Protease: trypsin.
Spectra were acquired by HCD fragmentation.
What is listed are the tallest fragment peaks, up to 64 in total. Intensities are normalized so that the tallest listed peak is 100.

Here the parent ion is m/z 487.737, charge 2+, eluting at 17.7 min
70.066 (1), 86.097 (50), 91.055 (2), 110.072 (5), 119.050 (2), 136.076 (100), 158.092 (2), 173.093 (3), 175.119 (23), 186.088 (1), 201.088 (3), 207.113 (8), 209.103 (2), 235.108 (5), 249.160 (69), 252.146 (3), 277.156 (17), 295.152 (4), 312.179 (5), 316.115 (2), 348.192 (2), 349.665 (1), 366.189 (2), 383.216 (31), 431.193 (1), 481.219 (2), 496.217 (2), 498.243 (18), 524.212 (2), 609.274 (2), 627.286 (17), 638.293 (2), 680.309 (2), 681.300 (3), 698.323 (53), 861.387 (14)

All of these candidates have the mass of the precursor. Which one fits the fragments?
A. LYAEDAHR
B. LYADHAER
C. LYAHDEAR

LYAEDAHR, choice A. Matched b and y ions: 11 for A, 8 for B and 8 for C.

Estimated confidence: 99%
Peak labels: {"imm. L/I": 86.097, "imm. H": 110.072, "imm. Y": 136.076, "y1-NH3": 158.092, "int AE-CO": 173.093, "y1": 175.119, "int AE": 201.088, "int YA-CO": 207.113, "int AH": 209.103, "int YA": 235.108, "a2": 249.160, "b2": 277.156, "y2-NH3": 295.152, "y2": 312.179, "int AED": 316.115, "b3": 348.192, "y6++": 349.665, "y3-NH3": 366.189, "y3": 383.216, "y7++": 431.193, "y4-NH3": 481.219, "y4": 498.243, "y5-H2O": 609.274, "y5": 627.286, "y6-H2O": 680.309, "y6-NH3": 681.300, "y6": 698.323, "y7": 861.387}